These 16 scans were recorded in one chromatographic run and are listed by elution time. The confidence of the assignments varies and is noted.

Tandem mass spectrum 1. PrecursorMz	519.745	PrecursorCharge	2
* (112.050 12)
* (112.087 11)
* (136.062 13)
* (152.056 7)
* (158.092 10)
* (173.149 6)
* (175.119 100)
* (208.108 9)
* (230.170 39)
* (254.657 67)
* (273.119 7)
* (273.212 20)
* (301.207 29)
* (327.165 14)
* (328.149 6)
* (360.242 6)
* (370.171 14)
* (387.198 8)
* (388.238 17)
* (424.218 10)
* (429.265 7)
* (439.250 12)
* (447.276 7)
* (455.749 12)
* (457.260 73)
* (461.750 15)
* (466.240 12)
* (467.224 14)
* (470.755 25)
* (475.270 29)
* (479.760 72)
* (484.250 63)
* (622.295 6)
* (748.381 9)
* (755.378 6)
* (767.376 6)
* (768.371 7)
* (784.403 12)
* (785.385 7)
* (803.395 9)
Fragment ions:
| m/z | ion |
|---|---|
| 175.119 | y1 |
| 387.198 | y3 |
| 484.250 | y4 |
| 301.207 | b1 |
| 388.238 | b2 |
| 158.092 | y1-NH3 |
| 273.119 | y2-NH3 |
| 370.171 | y3-NH3 |
| 466.240 | y4-H2O |
| 467.224 | y4-NH3 |
| 457.260 | b3-H3PO4 |
| 273.212 | a1 |
| 360.242 | a2 |
| 470.755 | p-H3PO4++ |
| 112.087 | immonium R-NH3 |
| 230.170 | intact tag |
First choice: [+229.1629]-ASS[+79.9663]PPDR (confidence 0.99)
Protein: Arginine and glutamate-rich protein 1 (ARGLU1, Q9NWB6) | Residues whose order the peaks leave open: P5-D6

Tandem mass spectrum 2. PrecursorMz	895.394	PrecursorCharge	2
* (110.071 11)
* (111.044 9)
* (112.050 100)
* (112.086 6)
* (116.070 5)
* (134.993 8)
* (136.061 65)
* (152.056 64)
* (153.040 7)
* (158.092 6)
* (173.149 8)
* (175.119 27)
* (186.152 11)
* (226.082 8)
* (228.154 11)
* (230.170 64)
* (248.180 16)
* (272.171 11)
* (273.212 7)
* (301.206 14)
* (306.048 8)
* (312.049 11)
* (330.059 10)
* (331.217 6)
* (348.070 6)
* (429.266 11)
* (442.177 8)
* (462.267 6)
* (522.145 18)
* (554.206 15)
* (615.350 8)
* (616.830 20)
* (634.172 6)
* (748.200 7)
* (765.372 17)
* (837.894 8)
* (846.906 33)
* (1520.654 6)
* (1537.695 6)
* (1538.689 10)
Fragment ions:
| m/z | ion |
|---|---|
| 175.119 | y1 |
| 462.267 | y4 |
| 765.372 | y7 |
| 301.206 | b1 |
| 429.266 | b2 |
| 158.092 | y1-NH3 |
| 273.212 | a1 |
| 112.086 | immonium R-NH3 |
| 230.170 | intact tag |
First choice: [+229.1629]-AQGQES[+79.9663]DSSETSVR (confidence 0.90)
Protein: Histone-lysine N-methyltransferase 2A (KMT2A, Q03164) | Residues whose order the peaks leave open: G3-D7, S8-E10, T11-V13

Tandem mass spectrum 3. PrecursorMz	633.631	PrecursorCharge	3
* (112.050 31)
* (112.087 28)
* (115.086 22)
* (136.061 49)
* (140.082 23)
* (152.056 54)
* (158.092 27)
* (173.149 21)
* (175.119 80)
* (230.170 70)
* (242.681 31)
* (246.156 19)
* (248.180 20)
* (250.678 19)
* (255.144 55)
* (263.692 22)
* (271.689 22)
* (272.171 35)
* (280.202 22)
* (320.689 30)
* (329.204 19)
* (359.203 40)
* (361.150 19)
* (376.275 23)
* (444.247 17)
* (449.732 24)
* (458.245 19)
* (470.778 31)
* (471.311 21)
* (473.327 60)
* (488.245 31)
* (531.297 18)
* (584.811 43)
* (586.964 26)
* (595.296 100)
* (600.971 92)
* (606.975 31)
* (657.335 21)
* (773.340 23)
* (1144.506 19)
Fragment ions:
| m/z | ion |
|---|---|
| 175.119 | y1 |
| 272.171 | y2 |
| 359.203 | y3 |
| 488.245 | y4 |
| 271.689 | b2++ |
| 329.204 | b3++ |
| 458.245 | b5++ |
| 158.092 | y1-NH3 |
| 255.144 | y2-NH3 |
| 773.340 | y7-H3PO4 |
| 1144.506 | y10-H3PO4 |
| 320.689 | b3-NH3++ |
| 449.732 | b5-NH3++ |
| 657.335 | b9-H3PO4++ |
| 600.971 | p-H3PO4+++ |
| 112.087 | immonium R-NH3 |
| 230.170 | intact tag |
First choice: [+229.1629]-RRDEELSS[+79.9663]EESPR (confidence 0.65); [+229.1629]-RRDEELS[+79.9663]SEESPR (confidence 0.30)
The site of the modification is ambiguous.
Protein: Chromatin-remodeling ATPase INO80 (INO80, Q9ULG1)

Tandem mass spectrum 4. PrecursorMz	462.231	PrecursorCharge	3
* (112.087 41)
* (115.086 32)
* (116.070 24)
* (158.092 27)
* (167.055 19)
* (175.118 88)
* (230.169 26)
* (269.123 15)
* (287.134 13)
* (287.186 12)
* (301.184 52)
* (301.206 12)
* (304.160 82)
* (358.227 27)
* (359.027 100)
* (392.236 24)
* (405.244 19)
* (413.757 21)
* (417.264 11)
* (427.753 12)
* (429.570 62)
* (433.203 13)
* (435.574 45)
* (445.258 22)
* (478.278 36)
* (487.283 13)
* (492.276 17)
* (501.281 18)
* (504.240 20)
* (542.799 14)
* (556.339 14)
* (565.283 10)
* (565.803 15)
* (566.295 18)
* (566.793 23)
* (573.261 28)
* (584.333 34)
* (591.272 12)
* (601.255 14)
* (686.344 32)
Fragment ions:
| m/z | ion |
|---|---|
| 175.118 | y1 |
| 304.160 | y2 |
| 433.203 | y3 |
| 504.240 | y4 |
| 301.206 | b1 |
| 358.227 | b2 |
| 445.258 | b3 |
| 301.184 | b4++ |
| 158.092 | y1-NH3 |
| 287.134 | y2-NH3 |
| 573.261 | y5-H3PO4 |
| 686.344 | y6-H3PO4 |
| 584.333 | b4-NH3 |
| 392.236 | b6-H3PO4++ |
| 427.753 | b7-H3PO4++ |
| 492.276 | b8-H3PO4++ |
| 417.264 | a3 |
| 429.570 | p-H3PO4+++ |
| 112.087 | immonium R-NH3 |
| 230.169 | intact tag |
First choice: [+229.1629]-AGSRLS[+79.9663]AEER (confidence 0.99)
Protein: Syntaxin-12 (STX12, Q86Y82) | Residues whose order the peaks leave open: L5-S6

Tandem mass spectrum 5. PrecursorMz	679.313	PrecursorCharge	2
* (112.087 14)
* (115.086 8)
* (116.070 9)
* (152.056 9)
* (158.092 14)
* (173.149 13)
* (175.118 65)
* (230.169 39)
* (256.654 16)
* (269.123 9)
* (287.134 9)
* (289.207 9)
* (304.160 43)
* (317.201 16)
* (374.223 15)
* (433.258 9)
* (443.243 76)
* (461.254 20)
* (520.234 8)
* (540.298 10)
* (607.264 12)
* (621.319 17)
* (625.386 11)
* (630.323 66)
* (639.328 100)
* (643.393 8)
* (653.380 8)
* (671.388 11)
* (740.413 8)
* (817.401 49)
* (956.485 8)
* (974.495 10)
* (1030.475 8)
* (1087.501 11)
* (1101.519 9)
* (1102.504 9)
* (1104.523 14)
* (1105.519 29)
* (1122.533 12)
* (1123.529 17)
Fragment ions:
| m/z | ion |
|---|---|
| 175.118 | y1 |
| 304.160 | y2 |
| 520.234 | y4 |
| 607.264 | y5 |
| 817.401 | y7 |
| 317.201 | b1 |
| 374.223 | b2 |
| 158.092 | y1-NH3 |
| 287.134 | y2-NH3 |
| 443.243 | b3-H3PO4 |
| 540.298 | b4-H3PO4 |
| 653.380 | b5-H3PO4 |
| 740.413 | b6-H3PO4 |
| 956.485 | b8-H3PO4 |
| 289.207 | a1 |
| 630.323 | p-H3PO4++ |
| 112.087 | immonium R-NH3 |
| 230.169 | intact tag |
First choice: [+229.1629]-SGS[+79.9663]PISSEER (confidence 0.99)
Protein: DNA-directed RNA polymerase II subunit GRINL1A (POLR2M, P0CAP2) | Residues whose order the peaks leave open: P4-I5, S7-E8

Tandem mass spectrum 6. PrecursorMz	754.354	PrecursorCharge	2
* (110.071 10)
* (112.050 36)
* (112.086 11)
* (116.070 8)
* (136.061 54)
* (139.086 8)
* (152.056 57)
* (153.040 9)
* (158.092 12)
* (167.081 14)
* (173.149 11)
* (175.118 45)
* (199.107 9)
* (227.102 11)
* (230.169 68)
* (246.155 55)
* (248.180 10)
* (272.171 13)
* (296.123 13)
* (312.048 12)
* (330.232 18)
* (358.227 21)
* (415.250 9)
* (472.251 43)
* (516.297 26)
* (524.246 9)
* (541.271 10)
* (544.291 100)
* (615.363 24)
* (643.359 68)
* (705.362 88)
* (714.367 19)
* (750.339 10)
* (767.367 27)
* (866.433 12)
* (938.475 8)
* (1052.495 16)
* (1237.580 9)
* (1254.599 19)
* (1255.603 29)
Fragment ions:
| m/z | ion |
|---|---|
| 175.118 | y1 |
| 246.155 | y2 |
| 472.251 | y4 |
| 358.227 | b1 |
| 415.250 | b2 |
| 544.291 | b3 |
| 643.359 | b4 |
| 158.092 | y1-NH3 |
| 541.271 | y5-H3PO4 |
| 767.367 | y7-H3PO4 |
| 866.433 | y8-H3PO4 |
| 1052.495 | y10-H3PO4 |
| 938.475 | b7-H3PO4 |
| 330.232 | a1 |
| 516.297 | a3 |
| 615.363 | a4 |
| 705.362 | p-H3PO4++ |
| 199.107 | PE-CO internal |
| 227.102 | PE internal |
| 112.086 | immonium R-NH3 |
| 230.169 | intact tag |
First choice: [+229.1629]-QGEVPES[+79.9663]PEAR (confidence 0.99)
Protein: Nuclear body protein SP140-like protein (SP140L, Q9H930) | Residues whose order the peaks leave open: P5-S7, P8-E9

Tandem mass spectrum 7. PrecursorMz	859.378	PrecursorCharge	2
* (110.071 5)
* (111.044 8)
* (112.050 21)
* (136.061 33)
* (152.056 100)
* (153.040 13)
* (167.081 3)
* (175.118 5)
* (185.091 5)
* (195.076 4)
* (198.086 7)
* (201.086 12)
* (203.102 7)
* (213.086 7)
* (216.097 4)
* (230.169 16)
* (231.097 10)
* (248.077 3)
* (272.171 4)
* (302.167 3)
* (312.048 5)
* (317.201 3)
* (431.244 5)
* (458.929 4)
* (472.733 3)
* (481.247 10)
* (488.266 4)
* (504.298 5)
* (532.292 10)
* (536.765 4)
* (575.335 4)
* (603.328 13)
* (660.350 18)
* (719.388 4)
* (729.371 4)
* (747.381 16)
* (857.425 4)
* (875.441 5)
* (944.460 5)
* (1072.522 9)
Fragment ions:
| m/z | ion |
|---|---|
| 317.201 | b1 |
| 431.244 | b2 |
| 532.292 | b3 |
| 603.328 | b4 |
| 660.350 | b5 |
| 747.381 | b6 |
| 875.441 | b7 |
| 201.086 | y2-H2O |
| 729.371 | b6-H2O |
| 857.425 | b7-H2O |
| 944.460 | b8-H3PO4 |
| 1072.522 | b9-H3PO4 |
| 504.298 | a3 |
| 575.335 | a4 |
| 719.388 | a6 |
| 198.086 | AGS-H2O internal |
| 216.097 | AGS internal |
| 230.169 | intact tag |
First choice: [+229.1629]-SNTAGSQS[+79.9663]QVETEA (confidence 0.98)
Protein: Peptidyl-prolyl cis-trans isomerase FKBP4 (FKBP4, Q02790) | Residues whose order the peaks leave open: S8-A14

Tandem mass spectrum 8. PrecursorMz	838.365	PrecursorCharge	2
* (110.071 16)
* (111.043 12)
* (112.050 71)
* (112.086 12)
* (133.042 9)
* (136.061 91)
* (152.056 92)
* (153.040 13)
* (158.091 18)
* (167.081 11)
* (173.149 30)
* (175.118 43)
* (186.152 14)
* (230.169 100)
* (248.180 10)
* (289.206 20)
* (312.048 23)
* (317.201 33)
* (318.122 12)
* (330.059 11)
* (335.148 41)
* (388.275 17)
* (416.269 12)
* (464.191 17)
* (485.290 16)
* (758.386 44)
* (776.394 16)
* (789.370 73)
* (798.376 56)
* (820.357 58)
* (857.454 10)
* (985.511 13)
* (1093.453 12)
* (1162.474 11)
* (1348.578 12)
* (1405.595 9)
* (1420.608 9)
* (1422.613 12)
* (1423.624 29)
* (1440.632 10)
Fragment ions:
| m/z | ion |
|---|---|
| 175.118 | y1 |
| 335.148 | y2 |
| 464.191 | y3 |
| 820.357 | y6 |
| 1093.453 | y9 |
| 317.201 | b1 |
| 416.269 | b2 |
| 158.091 | y1-NH3 |
| 318.122 | y2-NH3 |
| 1162.474 | y10-H3PO4 |
| 485.290 | b3-H3PO4 |
| 758.386 | b6-H3PO4 |
| 857.454 | b7-H3PO4 |
| 985.511 | b8-H3PO4 |
| 289.206 | a1 |
| 388.275 | a2 |
| 789.370 | p-H3PO4++ |
| 112.086 | immonium R-NH3 |
| 133.042 | immonium C(cam) |
| 230.169 | intact tag |
First choice: [+229.1629]-SVS[+79.9663]GTDVQEEC[+57.0215]R (confidence 0.98)
Protein: Nuclear autoantigenic sperm protein (NASP, P49321) | Residues whose order the peaks leave open: G4-D6, V7-E9

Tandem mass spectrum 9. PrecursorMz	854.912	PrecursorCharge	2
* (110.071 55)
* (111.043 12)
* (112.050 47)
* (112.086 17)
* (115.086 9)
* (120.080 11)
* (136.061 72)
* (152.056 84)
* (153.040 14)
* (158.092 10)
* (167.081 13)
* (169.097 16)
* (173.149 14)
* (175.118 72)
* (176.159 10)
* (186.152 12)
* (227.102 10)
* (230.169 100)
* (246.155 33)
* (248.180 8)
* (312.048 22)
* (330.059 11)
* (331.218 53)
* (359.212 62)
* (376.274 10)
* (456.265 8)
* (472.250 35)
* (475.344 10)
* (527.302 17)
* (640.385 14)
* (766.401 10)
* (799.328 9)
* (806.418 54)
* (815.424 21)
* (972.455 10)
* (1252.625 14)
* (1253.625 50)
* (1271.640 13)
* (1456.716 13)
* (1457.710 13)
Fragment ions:
| m/z | ion |
|---|---|
| 175.118 | y1 |
| 246.155 | y2 |
| 472.250 | y4 |
| 359.212 | b1 |
| 456.265 | b2 |
| 527.302 | b3 |
| 640.385 | b4 |
| 158.092 | y1-NH3 |
| 1252.625 | y12-H3PO4 |
| 331.218 | a1 |
| 112.086 | immonium R-NH3 |
| 230.169 | intact tag |
First choice: [+229.1629]-EPAITSQNS[+79.9663]PEAR (confidence 0.55); [+229.1629]-EPAIT[+79.9663]SQNSPEAR (confidence 0.25); [+229.1629]-EPAITS[+79.9663]QNSPEAR (confidence 0.20)
The site of the modification is ambiguous.
Protein: Transcription elongation factor A protein 1 (TCEA1, P23193)

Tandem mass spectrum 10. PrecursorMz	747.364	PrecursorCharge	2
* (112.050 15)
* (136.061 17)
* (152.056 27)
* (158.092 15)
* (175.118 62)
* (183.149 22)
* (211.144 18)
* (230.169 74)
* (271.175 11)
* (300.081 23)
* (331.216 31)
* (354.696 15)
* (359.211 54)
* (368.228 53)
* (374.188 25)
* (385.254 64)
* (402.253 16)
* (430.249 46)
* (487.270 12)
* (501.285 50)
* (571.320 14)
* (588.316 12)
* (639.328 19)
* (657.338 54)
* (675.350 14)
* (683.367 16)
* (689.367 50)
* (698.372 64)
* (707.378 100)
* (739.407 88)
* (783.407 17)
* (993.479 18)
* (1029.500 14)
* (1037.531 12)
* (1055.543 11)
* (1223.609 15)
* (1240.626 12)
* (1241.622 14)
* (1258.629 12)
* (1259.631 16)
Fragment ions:
| m/z | ion |
|---|---|
| 175.118 | y1 |
| 385.254 | y3 |
| 571.320 | y5 |
| 739.407 | y7 |
| 359.211 | b1 |
| 430.249 | b2 |
| 501.285 | b3 |
| 588.316 | b4 |
| 158.092 | y1-NH3 |
| 271.175 | y2-NH3 |
| 368.228 | y3-NH3 |
| 1037.531 | y11-H3PO4 |
| 657.338 | b5-H3PO4 |
| 331.216 | a1 |
| 402.253 | a2 |
| 698.372 | p-H3PO4++ |
| 183.149 | PL-CO internal |
| 211.144 | PL internal |
| 230.169 | intact tag |
First choice: [+229.1629]-EAASS[+79.9663]PAGEPLR (confidence 0.99)
Protein: NAD-dependent protein deacetylase sirtuin-1 (SIRT1, Q96EB6) | Residues whose order the peaks leave open: P6-A7, G8-E9, P10-L11

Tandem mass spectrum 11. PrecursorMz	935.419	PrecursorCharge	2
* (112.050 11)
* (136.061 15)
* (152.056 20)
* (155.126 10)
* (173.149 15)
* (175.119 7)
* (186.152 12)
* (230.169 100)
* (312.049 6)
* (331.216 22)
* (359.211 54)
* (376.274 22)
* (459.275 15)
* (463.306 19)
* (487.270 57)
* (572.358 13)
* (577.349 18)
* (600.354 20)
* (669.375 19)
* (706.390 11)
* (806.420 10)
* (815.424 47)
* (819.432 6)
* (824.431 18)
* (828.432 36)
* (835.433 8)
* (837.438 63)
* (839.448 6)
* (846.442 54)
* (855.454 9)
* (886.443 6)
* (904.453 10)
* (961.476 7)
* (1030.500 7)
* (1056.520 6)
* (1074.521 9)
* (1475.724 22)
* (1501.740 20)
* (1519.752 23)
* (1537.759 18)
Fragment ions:
| m/z | ion |
|---|---|
| 376.274 | y1 |
| 463.306 | y2 |
| 577.349 | y3 |
| 706.390 | y4 |
| 835.433 | y5 |
| 359.211 | b1 |
| 487.270 | b2 |
| 600.354 | b3 |
| 904.453 | y6-H3PO4 |
| 669.375 | b4-H3PO4 |
| 331.216 | a1 |
| 459.275 | a2 |
| 572.358 | a3 |
| 230.169 | intact tag |
First choice: [+229.1629]-EQLS[+79.9663]TS[+79.9663]EENSK[+229.1629] (confidence 0.65); [+229.1629]-EQLST[+79.9663]S[+79.9663]EENSK[+229.1629] (confidence 0.25); [+229.1629]-EQLS[+79.9663]T[+79.9663]SEENSK[+229.1629] (confidence 0.10)
The site of the modification is ambiguous.
Protein: Alpha-S2-casein (CSN1S2, P02663)

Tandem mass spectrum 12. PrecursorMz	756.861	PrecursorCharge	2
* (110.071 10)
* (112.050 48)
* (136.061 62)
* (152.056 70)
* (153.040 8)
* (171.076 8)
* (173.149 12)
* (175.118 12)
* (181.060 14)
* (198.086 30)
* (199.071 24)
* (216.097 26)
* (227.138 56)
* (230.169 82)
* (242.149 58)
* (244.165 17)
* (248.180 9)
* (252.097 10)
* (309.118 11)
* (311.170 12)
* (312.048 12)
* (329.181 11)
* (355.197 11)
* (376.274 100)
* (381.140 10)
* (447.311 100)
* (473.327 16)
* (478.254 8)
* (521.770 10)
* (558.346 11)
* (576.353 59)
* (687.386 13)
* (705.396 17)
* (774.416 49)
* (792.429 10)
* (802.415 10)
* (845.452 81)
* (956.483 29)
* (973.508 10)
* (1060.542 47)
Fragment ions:
| m/z | ion |
|---|---|
| 376.274 | y1 |
| 447.311 | y2 |
| 576.353 | y3 |
| 705.396 | y4 |
| 227.138 | b2 |
| 355.197 | b3 |
| 558.346 | y3-H2O |
| 687.386 | y4-H2O |
| 774.416 | y5-H3PO4 |
| 845.452 | y6-H3PO4 |
| 973.508 | y7-H3PO4 |
| 1060.542 | y8-H3PO4 |
| 198.086 | QS-H2O internal |
| 216.097 | QS internal |
| 242.149 | LQ internal |
| 311.170 | LQS-H2O internal |
| 329.181 | LQS internal |
| 230.169 | intact tag |
First choice: [+42.0106]-ALQSQAS[+79.9663]EEAK[+229.1629] (confidence 0.98)
Protein: Monocarboxylate transporter 8 (SLC16A2, P36021) | Residues whose order the peaks leave open: A1-L2, S4-S7

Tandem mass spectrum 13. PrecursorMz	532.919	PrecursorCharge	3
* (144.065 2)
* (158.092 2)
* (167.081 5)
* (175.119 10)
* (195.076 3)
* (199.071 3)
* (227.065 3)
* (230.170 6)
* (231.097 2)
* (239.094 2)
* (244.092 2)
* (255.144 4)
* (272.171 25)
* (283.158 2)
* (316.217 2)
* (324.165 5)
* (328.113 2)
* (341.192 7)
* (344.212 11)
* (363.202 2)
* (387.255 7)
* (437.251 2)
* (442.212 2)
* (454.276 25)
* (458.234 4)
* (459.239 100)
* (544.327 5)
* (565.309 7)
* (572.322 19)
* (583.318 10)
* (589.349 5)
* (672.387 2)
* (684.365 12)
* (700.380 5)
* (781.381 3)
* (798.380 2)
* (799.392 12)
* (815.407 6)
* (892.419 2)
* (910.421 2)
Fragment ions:
| m/z | ion |
|---|---|
| 175.119 | y1 |
| 272.171 | y2 |
| 344.212 | b1 |
| 459.239 | b2 |
| 572.322 | b3 |
| 700.380 | b4 |
| 815.407 | b5 |
| 158.092 | y1-NH3 |
| 255.144 | y2-NH3 |
| 341.192 | y3-H3PO4 |
| 454.276 | y4-H3PO4 |
| 583.318 | y5-H3PO4 |
| 684.365 | y6-H3PO4 |
| 799.392 | y7-H3PO4 |
| 442.212 | b2-NH3 |
| 798.380 | b5-NH3 |
| 316.217 | a1 |
| 544.327 | a3 |
| 672.387 | a4 |
| 231.097 | TE internal |
| 244.092 | QD internal |
| 230.170 | intact tag |
First choice: [+229.1629]-NDLQDTEIS[+79.9663]PR (confidence 0.99)
Protein: E3 ubiquitin-protein ligase RAD18 (RAD18, Q9NS91) | Residues whose order the peaks leave open: T6-S9

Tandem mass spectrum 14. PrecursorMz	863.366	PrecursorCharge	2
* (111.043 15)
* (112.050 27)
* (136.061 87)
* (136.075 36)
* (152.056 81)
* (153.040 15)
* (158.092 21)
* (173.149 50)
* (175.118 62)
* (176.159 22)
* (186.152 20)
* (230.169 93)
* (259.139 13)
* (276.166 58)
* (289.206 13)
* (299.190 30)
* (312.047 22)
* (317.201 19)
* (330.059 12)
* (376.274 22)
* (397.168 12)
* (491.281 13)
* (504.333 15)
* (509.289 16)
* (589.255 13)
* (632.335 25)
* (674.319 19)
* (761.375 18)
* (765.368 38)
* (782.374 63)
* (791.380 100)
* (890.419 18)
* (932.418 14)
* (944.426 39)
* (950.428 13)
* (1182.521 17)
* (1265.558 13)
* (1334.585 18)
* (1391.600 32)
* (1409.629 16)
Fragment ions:
| m/z | ion |
|---|---|
| 175.118 | y1 |
| 276.166 | y2 |
| 632.335 | y5 |
| 761.375 | y6 |
| 890.419 | y7 |
| 1182.521 | y9 |
| 397.168 | b1 |
| 158.092 | y1-NH3 |
| 259.139 | y2-NH3 |
| 1265.558 | y10-CH4SO |
| 136.075 | immonium Y |
| 230.169 | intact tag |
First choice: [+229.1629]-S[+79.9663]M[+15.9949]YEEEINETR (confidence 0.99)
Protein: Lamin-B1 (LMNB1, P20700) | Residues whose order the peaks leave open: Y3-E4, I7-E9

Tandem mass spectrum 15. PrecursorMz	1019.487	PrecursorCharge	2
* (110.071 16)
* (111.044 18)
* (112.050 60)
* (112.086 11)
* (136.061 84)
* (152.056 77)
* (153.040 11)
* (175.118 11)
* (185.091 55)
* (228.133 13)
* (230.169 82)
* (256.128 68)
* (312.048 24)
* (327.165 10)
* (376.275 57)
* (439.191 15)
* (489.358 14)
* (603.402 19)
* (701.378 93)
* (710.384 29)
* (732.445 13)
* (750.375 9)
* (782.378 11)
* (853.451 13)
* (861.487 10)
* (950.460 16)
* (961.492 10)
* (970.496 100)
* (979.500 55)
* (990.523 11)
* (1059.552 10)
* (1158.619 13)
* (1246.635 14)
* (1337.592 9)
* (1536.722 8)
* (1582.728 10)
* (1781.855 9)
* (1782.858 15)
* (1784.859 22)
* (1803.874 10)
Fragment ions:
| m/z | ion |
|---|---|
| 376.275 | y1 |
| 489.358 | y2 |
| 603.402 | y3 |
| 732.445 | y4 |
| 861.487 | y5 |
| 990.523 | y6 |
| 750.375 | y10++ |
| 1782.858 | y13 |
| 185.091 | b2 |
| 256.128 | b3 |
| 327.165 | b4 |
| 782.378 | b8 |
| 1059.552 | y7-H3PO4 |
| 1158.619 | y8-H3PO4 |
| 701.378 | y10-H3PO4++ |
| 950.460 | b10-H3PO4 |
| 1337.592 | b13-H3PO4 |
| 228.133 | a3 |
| 970.496 | p-H3PO4++ |
| 112.086 | immonium R-NH3 |
| 230.169 | intact tag |
First choice: [+42.0106]-AAAAPDSRVS[+79.9663]EEENLK[+229.1629] (confidence 0.98)
Protein: RRP15-like protein (RRP15, Q9Y3B9) | Residues whose order the peaks leave open: A1-A2, P5-D6, S7-R8, V9-S10

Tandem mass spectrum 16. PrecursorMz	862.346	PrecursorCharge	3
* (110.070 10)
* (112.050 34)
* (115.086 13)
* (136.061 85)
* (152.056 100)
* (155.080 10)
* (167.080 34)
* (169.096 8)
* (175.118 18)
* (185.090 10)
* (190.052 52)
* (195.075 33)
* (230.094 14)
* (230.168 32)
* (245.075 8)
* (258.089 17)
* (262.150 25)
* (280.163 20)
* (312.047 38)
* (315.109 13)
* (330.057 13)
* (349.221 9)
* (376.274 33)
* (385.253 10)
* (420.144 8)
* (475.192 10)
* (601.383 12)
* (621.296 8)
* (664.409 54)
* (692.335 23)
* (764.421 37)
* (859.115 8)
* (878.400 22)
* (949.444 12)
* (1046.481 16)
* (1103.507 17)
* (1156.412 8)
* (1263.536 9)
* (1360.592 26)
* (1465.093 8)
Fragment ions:
| m/z | ion |
|---|---|
| 175.118 | y1 |
| 262.150 | y2 |
| 621.296 | y5 |
| 692.335 | y6 |
| 878.400 | y8 |
| 949.444 | y9 |
| 1046.481 | y10 |
| 1103.507 | y11 |
| 1263.536 | y12 |
| 1360.592 | y13 |
| 190.052 | b1 |
| 420.144 | b3 |
| 315.109 | PC[+57.0215]G internal |
First choice: [+42.0106]-M[+15.9949]ETDES[+79.9663]PSPLPC[+57.0215]GPAGEAVMESR (confidence 0.60); [+42.0106]-M[+15.9949]ETDESPS[+79.9663]PLPC[+57.0215]GPAGEAVMESR (confidence 0.35)
The site of the modification is ambiguous.
Protein: Microprocessor complex subunit DGCR8 (DGCR8, Q8WYQ5)

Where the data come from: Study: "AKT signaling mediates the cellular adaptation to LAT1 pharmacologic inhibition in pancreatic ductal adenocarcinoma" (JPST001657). organism=Homo sapiens. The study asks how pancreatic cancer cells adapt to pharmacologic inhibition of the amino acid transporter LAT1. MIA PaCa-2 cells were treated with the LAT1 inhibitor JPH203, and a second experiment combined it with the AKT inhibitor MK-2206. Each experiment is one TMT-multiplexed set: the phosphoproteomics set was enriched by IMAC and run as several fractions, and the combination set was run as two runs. The protease here was trypsin. MS used: Q Exactive.